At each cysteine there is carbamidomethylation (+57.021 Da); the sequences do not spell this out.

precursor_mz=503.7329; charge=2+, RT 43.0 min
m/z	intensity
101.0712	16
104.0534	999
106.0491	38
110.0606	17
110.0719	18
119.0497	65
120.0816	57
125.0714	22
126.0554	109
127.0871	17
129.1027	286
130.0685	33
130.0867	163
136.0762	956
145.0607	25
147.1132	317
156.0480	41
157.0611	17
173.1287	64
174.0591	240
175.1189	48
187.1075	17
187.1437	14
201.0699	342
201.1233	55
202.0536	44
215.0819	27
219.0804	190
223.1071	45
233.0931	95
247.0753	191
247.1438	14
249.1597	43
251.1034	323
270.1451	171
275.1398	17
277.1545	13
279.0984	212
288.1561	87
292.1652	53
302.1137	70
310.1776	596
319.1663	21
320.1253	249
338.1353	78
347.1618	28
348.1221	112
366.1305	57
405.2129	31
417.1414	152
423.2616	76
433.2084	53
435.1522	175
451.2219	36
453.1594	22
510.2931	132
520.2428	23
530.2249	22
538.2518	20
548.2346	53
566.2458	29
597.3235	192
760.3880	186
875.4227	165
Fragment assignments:
mz,ion
147.11,y1 +K
310.18,y2 +Y
423.26,y3 +L
510.29,y4 +S
597.32,y5 +S
760.39,y6 +Y
875.42,y7 +D
247.08,b2 +MD
129.10,y1-H2O
130.09,y1-NH3
292.17,y2-H2O
219.08,a2
173.13,internal SL-CO
201.12,internal SL
223.11,internal YS-CO
233.09,internal YS-H2O
249.16,internal LY-CO
251.10,internal YS
270.15,internal SSL-H2O
277.15,internal LY
279.10,internal DY
288.16,internal SSL
320.13,internal YSS-H2O
338.14,internal YSS
348.12,internal DYS-H2O
366.13,internal DYS
451.22,internal YSSL
453.16,internal DYSS
104.05,Imm-M
136.08,Imm-Y
Ranking:
* MDYSSLYK [almost certain, 99%]
Theoretical neutral mass: 1005.4477 Da | Mass error: +3.5 ppm | Intensity explained: 76% | Bonds covered: 7 of 7 | Observed mass: 1005.451 Da | Stretches of unproven order: none

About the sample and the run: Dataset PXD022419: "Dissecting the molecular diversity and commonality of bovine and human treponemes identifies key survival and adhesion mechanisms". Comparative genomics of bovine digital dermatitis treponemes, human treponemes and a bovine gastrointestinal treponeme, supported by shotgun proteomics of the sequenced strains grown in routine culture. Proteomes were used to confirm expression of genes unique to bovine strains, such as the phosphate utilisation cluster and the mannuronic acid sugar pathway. Conditions of this sample: material: cell pellet. Digestion protease: trypsin. Tandem mass spectra were obtained on Q Exactive.